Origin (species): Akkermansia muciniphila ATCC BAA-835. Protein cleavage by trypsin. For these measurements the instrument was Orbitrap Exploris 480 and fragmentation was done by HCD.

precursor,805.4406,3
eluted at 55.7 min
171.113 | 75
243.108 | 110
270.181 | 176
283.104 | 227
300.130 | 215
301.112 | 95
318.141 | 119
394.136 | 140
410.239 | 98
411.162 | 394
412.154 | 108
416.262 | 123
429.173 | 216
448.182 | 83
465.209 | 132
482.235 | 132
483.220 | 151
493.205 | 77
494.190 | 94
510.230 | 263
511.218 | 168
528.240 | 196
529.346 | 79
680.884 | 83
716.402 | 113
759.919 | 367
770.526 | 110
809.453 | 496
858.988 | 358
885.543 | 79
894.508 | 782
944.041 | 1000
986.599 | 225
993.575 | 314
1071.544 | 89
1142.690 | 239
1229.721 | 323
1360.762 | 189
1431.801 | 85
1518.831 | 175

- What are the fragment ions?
  171.113 → internal-VA
243.108 → internal-NQ
270.181 → internal-VVA
283.104 → b3-H2O
300.130 → internal-GNQ
301.112 → b3
411.162 → b4-H2O
416.262 → y4
429.173 → b4
510.230 → b5-H2O
511.218 → b5-NH3
528.240 → b5
529.346 → y5
680.884 → y13++
716.402 → y14++
759.919 → y15++
770.526 → y7
809.453 → y16++
858.988 → y17++
885.543 → y8
894.508 → y18++
944.041 → y19++
986.599 → y9
993.575 → y20++
1142.690 → y11
1229.721 → y12
1360.762 → y13
1431.801 → y14
1518.831 → y15

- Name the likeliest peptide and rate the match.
  EGNQVVAVVSAMSGVTDKLIGLAR (confident)

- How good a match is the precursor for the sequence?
  Compared with the calculated m/z (805.4406), the error amounts to 0.0 ppm.